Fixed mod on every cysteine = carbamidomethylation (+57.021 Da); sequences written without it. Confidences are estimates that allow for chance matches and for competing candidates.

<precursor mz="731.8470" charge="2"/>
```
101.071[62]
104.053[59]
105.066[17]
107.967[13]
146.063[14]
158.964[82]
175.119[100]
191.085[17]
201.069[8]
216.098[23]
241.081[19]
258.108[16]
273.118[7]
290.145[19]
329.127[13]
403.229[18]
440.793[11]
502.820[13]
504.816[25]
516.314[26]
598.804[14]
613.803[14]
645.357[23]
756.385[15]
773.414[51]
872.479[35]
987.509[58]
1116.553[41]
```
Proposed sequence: MSQEDVQELLDR
Reliability: very strong
Modified residues: none | Monoisotopic mass: 1461.6770 Da | Measured neutral mass: 1461.679 Da | Specificity: one end was not made by the enzyme
Fragment ions:
175.119: y1
290.145: y2
403.229: y3
516.314: y4
645.357: y5
773.414: y6
872.479: y7
987.509: y8
1116.553: y9
273.118: y2-NH3
756.385: y6-NH3
613.803: y10-H2O++
201.069: b2-H2O
329.127: b3-H2O
191.085: a2
216.098: int SQ
258.108: int QE
101.071: immonium Q
104.053: immonium M

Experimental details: Sample origin: Rattus norvegicus. Conditions of this sample: method: nanoLC-MS/MS, data-dependent acquisition, label-free. Digest: trypsin.